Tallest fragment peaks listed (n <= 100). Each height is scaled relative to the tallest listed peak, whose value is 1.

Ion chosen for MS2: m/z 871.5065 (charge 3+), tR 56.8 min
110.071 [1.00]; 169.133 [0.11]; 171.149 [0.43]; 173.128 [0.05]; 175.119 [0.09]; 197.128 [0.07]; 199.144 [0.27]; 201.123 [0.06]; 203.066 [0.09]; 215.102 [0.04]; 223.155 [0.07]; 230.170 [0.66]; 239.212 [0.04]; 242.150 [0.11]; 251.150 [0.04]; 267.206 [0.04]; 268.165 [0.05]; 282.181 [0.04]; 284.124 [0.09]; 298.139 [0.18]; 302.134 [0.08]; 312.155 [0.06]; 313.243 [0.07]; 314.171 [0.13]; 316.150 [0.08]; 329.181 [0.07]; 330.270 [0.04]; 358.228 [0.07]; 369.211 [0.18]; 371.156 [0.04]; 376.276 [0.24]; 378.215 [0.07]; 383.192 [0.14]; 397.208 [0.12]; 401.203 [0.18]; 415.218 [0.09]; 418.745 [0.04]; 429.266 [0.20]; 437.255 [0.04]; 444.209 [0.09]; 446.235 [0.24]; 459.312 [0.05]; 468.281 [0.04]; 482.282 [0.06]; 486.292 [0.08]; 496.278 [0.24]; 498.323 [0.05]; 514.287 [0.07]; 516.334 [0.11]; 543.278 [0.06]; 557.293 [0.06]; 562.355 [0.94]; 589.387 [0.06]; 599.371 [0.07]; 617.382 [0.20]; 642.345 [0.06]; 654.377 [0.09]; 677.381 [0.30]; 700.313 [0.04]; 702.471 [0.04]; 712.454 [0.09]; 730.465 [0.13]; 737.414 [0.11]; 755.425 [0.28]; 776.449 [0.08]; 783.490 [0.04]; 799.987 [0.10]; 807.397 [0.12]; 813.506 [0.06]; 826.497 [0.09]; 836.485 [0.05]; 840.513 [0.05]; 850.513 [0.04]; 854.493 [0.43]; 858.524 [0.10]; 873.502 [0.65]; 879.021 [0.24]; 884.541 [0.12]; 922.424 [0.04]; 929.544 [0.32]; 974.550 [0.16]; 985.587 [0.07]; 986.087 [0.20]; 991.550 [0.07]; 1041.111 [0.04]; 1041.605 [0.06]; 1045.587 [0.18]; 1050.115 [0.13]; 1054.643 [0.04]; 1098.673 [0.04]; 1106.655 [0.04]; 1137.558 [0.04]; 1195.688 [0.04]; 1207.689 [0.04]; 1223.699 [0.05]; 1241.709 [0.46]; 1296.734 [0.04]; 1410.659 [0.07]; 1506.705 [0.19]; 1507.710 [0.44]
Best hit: VVDSLQLTGTK[+229.1629]PVATPVDWK[+229.1629]
Confidence: very high
Elemental formula: C114[13C]8H200N26[15N]2O34; Share of listed intensity explained: 64%; From protein: Peroxiredoxin-6 (Prdx6, O08709); Position in protein: 163-182; Order not shown by the fragments: P12-V13
Fragment assignments: y1 (376.28), y2 (562.36), y3 (677.38), y4 (776.45), y5 (873.50), y5²⁺ (437.26), y6 (974.55), y7 (1045.59), y9 (1241.71), y10²⁺ (799.99), y11²⁺ (850.51), y12²⁺ (879.02), y13²⁺ (929.54), y14²⁺ (986.09), y15²⁺ (1050.12), y16²⁺ (1106.66), y18²⁺ (1207.69), b2 (199.14), b3 (314.17), b4 (401.20), b5 (514.29), b6 (642.35), b7 (755.43), y9-H2O (1223.70), y15-H2O²⁺ (1041.11), y15-NH3²⁺ (1041.61), b4-H2O (383.19), b5-H2O (496.28), b7-H2O (737.41), a2 (171.15), a5 (486.29), PV-CO internal (169.13), SL-CO internal (173.13), PV internal (197.13), SL internal (201.12), DS internal (203.07), VD internal (215.10), LQ internal (242.15), PVA internal (268.17), VDS-H2O internal (284.12), DSL-H2O internal (298.14), VDS internal (302.13), PVD internal (312.16), DSL internal (316.15), SLQ internal (329.18), PVAT internal (369.21), VDSL internal (415.22), DSLQ internal (444.21), TK[+229.1629] internal (459.31), GTK[+229.1629]-H2O internal (498.32), GTK[+229.1629] internal (516.33), TGTK[+229.1629] internal (617.38), cleaved tag (230.17)

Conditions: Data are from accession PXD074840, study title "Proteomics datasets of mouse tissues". Taxonomy: Mus musculus. Sample details: strain: C57BL/6N; sex: male and female mixed in TMT set. The enzyme used for digestion was trypsin. Tandem mass spectra were obtained on Orbitrap Exploris 240 by means of HCD fragmentation.